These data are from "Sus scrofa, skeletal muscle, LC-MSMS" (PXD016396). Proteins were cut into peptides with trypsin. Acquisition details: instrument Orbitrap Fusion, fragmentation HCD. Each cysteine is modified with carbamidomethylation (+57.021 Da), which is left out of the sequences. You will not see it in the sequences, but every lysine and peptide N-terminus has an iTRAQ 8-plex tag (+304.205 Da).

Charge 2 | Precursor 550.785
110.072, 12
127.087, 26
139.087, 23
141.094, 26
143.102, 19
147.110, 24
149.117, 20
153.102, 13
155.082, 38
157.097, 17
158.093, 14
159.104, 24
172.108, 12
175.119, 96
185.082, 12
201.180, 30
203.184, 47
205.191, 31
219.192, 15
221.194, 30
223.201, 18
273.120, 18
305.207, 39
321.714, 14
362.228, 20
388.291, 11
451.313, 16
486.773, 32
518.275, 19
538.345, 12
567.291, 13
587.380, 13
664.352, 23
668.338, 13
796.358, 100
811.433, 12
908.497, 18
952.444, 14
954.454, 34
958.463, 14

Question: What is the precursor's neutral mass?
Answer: Result 1099.555 Da; calc: (m/z − 1.00728) × 2.

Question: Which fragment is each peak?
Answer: 175.119 [y1 +R]; 362.228 [b1 +G]; 664.352 [b5]; 811.433 [b6 +F]; 158.093 [y1-NH3]; 273.120 [y2-NH3]

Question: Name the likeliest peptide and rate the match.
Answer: GSSAGFDR
Confidence in the match: secure, 99%